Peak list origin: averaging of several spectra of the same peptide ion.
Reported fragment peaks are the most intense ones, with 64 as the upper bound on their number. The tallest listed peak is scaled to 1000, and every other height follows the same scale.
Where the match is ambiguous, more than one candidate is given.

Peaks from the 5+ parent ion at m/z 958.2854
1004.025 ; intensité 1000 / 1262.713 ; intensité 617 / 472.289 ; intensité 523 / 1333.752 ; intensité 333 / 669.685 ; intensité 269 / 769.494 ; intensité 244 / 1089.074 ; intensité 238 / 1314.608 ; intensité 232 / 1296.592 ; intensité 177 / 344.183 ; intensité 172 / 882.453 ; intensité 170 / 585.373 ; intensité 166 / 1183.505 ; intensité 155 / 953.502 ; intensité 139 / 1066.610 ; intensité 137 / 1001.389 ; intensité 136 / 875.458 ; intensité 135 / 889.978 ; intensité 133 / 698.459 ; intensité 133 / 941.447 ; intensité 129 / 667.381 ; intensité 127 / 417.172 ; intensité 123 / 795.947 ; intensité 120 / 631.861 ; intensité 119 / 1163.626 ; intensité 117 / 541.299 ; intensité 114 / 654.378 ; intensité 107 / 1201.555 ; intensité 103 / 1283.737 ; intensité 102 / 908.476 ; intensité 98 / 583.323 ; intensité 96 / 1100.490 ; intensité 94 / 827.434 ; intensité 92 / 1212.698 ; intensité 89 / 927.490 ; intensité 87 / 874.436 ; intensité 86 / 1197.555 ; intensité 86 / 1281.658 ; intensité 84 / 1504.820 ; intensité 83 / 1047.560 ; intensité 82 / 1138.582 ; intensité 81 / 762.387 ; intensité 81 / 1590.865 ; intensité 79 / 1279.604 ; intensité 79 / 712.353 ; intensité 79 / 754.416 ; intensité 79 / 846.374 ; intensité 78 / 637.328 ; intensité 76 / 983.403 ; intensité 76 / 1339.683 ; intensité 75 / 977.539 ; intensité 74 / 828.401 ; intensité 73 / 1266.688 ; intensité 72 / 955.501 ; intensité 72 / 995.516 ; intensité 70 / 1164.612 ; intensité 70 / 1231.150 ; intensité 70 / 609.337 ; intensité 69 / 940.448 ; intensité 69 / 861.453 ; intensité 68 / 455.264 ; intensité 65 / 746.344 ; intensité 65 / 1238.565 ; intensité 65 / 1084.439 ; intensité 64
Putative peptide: VSFSYDGNMVTLP(ox)VEISEGLTAGQVGLPMGMSGIAPVLAGAHLEDLK 0.70 / VSFSYDGNMVTLPVEISEGLTAGQVGLPM(ox)GMSGIAPVLAGAHLEDLK 0.15 / VSFSYDGNM(ox)VTLPVEISEGLTAGQVGLPMGMSGIAPVLAGAHLEDLK 0.05
Localization is not certain.
Annotated peaks for the leading candidate:
ion	m/z
y6	754.416
y8	882.453
y9	953.502
y10	1066.610
y11++	583.323
y12	1262.713
y12++	631.861
y13	1333.752
y13++	667.381
y16	1590.865
y16++	795.947
y17++	861.453
y18++	889.978
y19++	955.501
y19+++	637.328
y20++	1004.025
y20+++	669.685
y22++	1089.074
y25++	1231.150
y26++	1266.688
b9	1001.389
b10	1100.490
b12	1314.608
y20-NH3++	995.516
b9-H2O	983.403
b11-H2O	1183.505
b12-H2O	1296.592

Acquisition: The specimen is from Escherichia coli. Fragmentation: HCD.